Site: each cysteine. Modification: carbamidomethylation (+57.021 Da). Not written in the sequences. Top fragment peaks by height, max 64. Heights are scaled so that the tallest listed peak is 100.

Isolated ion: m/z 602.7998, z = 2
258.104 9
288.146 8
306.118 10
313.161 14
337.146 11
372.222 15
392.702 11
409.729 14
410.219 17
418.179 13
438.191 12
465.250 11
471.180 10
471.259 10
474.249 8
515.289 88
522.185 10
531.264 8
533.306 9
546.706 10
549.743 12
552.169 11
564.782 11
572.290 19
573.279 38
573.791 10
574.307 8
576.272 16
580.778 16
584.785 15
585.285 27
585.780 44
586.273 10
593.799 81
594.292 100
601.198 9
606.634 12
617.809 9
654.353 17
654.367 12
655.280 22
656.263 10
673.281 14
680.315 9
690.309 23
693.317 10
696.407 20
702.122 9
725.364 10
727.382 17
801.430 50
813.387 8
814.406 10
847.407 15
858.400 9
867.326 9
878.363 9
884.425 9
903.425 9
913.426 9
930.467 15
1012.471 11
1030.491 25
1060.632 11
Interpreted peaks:
  258.104 b2
  337.146 b5-NH3 2+
  409.729 y7 2+
  465.250 y8-H2O 2+
  474.249 y8 2+
  515.289 y5
  593.799 precursor-H2O 2+
  594.292 precursor-NH3 2+
  654.367 y6-NH3
  673.281 b5-NH3
  690.309 b5
  801.430 y7-NH3
  858.400 b7
  930.467 y8-NH3
  1012.471 b9-H2O
  1030.491 b9
Candidate peptides: {"QEEFRPAATR": "99%"}
Calculated mass: 1203.5996 Da
Precursor mass error: -12.1 ppm
Backbone bonds with an ion: 5 of 9
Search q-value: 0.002
Neutral mass: 1203.585 Da

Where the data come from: Recorded for this sample: organism: Macaca fascicularis; material: sperm. Peptides were generated by digestion with trypsin. The data come from timsTOF Pro.